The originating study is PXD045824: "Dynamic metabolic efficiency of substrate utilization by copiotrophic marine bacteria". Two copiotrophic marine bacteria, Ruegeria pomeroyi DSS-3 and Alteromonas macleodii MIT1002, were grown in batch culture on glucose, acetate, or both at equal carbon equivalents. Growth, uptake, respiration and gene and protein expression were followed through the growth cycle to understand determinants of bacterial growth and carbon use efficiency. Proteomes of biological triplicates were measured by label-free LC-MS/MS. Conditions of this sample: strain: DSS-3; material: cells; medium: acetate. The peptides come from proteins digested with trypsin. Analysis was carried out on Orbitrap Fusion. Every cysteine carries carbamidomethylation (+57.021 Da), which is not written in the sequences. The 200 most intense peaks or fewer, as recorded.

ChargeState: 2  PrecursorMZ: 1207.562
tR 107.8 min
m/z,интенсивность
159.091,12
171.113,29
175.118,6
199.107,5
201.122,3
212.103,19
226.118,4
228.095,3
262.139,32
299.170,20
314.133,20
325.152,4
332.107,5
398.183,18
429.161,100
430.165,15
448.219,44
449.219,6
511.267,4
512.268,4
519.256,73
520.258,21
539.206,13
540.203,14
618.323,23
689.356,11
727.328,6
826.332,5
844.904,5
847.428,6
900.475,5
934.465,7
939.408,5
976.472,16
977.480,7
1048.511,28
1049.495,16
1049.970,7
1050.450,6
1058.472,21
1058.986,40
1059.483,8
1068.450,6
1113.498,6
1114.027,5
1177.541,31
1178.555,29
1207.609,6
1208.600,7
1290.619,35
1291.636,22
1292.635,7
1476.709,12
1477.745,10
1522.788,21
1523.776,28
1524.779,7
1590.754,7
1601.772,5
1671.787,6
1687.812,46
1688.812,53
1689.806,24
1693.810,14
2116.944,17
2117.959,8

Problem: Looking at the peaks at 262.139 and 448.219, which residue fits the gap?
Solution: Delta = 186.080; match: tryptophan (W) (residue mass 186.079).

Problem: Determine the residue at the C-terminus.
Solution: Lysine, K.

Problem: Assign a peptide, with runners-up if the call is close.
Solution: VAQPTDDPNWLENSSAAVAWDK (prob. 0.99)

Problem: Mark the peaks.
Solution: imm(W) at 159.091 | b2+ at 171.113 | internal PT at 199.107 | internal PN at 212.103 | internal QP at 226.118 | y2+ at 262.139 | b3+ at 299.170 | internal PTD at 314.133 | internal TDD at 332.107 | internal PNW at 398.183 | internal PTDD at 429.161 | internal PTDD 13C at 430.165 | y3+ at 448.219 | y3+ 13C at 449.219 | internal PNWL at 511.267 | y4+ at 519.256 | y4+ 13C at 520.258 | y5+ at 618.323 | y6+ at 689.356 | b7+ at 727.328 | y8+ at 847.428 | y9+ at 934.465 | y10+ at 1048.511 | y19-H2O++ at 1049.495 | y19-NH3++ at 1049.970 | y19++ at 1058.472 | y20-H2O++ at 1113.498 | y11+ at 1177.541 | y12+ at 1290.619 | y13+ at 1476.709 | y14+ at 1590.754 | y15+ at 1687.812 | y15+ 13C at 1688.812 | y15+ 13C2 at 1689.806

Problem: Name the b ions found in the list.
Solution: b2, b3 and b7.

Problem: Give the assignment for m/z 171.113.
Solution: What appears at m/z 171.113 is b2+, namely the first 2 residues (VA), charge 1+.

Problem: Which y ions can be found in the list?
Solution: y2, y3, y4, y5, y6, y8, y9, y10, y11, y12, y13, y14, y15 and y19.

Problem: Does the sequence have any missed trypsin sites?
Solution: There are none.